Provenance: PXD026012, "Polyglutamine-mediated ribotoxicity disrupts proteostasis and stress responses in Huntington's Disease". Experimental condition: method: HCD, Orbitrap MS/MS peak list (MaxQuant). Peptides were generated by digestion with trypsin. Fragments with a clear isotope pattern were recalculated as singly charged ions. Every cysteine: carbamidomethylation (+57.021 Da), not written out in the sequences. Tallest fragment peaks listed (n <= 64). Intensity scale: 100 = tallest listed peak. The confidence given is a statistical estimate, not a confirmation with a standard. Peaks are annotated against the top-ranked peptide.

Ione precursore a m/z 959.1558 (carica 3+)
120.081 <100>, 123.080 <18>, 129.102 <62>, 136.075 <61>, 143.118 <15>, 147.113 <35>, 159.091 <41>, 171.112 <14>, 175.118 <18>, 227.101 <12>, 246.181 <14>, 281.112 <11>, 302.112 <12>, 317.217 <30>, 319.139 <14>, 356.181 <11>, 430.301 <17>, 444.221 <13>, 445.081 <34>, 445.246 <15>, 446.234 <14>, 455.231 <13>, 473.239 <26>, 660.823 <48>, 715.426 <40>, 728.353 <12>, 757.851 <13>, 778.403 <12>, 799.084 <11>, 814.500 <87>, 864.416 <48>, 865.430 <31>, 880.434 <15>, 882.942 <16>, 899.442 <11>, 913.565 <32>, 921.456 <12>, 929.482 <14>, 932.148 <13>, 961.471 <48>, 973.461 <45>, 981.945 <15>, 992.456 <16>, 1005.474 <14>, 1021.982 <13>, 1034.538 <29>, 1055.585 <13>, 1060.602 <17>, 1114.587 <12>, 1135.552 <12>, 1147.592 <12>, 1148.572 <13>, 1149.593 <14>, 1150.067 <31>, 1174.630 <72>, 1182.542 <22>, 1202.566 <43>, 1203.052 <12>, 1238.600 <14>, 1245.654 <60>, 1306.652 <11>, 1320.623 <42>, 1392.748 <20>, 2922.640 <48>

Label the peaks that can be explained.
120.081 imm F
129.102 y1-H2O
136.075 imm Y
143.118 int. IG-CO
147.113 y1
171.112 int. IG
246.181 y2
317.217 y3
430.301 y4
660.823 b13²⁺
715.426 y7
778.403 y14²⁺
814.500 y8
864.416 y16²⁺
913.565 y9
921.456 b9
981.945 b18²⁺
1034.538 b10
1060.602 y10
1148.572 b11
1174.630 y11
1306.652 b25-H2O²⁺
1320.623 b13
1392.748 y13

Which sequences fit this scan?
TSM(ox)SSKIIGINGDYFANM(ox)VVDAVLAVK (confidence 99%)